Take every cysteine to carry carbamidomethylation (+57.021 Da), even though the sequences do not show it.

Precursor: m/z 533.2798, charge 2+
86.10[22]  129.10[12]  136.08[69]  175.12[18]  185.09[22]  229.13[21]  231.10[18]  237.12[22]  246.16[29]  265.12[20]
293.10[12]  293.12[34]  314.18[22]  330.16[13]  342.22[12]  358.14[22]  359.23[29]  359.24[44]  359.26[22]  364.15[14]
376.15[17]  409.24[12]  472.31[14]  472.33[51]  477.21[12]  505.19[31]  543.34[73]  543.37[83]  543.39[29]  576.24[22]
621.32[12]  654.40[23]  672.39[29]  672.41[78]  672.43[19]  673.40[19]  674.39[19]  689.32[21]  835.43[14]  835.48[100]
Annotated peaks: 835.48 [y7], 543.37 [y5], 672.41 [y6], 136.08 [imm(Y)], 472.33 [y4], 359.24 [y3], 293.12 [internal YE], 505.19 [b4-H2O], 246.16 [y2], 654.40 [y6-H2O], 576.24 [b5-H2O], 86.10 [imm(L/I)], 237.12 [internal TY-CO], 689.32 [b6-H2O], 229.13 [y2-NH3], 265.12 [internal TY], 231.10 [b2], 175.12 [y1], 376.15 [b3-H2O], 342.22 [y3-NH3], 409.24 [y7-H2O^2]
Proposed sequence: ETYEALLAR
Probability: 0.99
Mods: none; Bonds covered: 7 of 8; From protein: Structural maintenance of chromosomes protein 2 (SMC2, O95347); Position in protein: 494-502; Measured neutral mass: 1064.545 Da

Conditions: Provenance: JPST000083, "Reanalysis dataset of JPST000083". This one is from Homo sapiens. Cleaved with trypsin. MS used: TripleTOF 5600.